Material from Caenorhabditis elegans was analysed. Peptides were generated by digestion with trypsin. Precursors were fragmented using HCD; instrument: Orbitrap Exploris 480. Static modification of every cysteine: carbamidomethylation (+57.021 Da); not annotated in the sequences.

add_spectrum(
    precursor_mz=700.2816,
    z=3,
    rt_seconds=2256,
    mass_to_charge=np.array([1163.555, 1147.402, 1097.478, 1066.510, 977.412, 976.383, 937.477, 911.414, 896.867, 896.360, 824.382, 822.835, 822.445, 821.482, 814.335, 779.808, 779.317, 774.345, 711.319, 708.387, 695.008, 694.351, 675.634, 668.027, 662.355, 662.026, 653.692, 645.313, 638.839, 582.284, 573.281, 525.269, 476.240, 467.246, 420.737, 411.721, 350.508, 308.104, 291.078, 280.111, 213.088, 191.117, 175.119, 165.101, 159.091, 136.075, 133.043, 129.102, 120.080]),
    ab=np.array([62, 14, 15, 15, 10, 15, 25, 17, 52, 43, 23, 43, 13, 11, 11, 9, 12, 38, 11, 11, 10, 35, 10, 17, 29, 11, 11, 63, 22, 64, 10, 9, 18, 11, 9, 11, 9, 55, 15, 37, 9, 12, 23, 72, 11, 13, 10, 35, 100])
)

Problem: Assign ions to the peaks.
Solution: y1 at 175.119 | y5 at 645.313 | y6 at 774.345 | y7 at 911.414 | y8 at 1097.478 | y12^2 at 779.317 | y13^2 at 822.835 | y14^2 at 896.360 | y15^2 at 976.383 | b2 at 308.104 | y13-NH3^2 at 814.335 | a2 at 280.111 | immonium F at 120.080 | immonium C(cam) at 133.043 | immonium W at 159.091 | y14^2 13C at 896.867

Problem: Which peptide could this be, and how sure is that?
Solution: FCFSCGQDWHEPVNCR
ID confidence: confident, 99%

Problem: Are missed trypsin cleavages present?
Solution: No site was missed.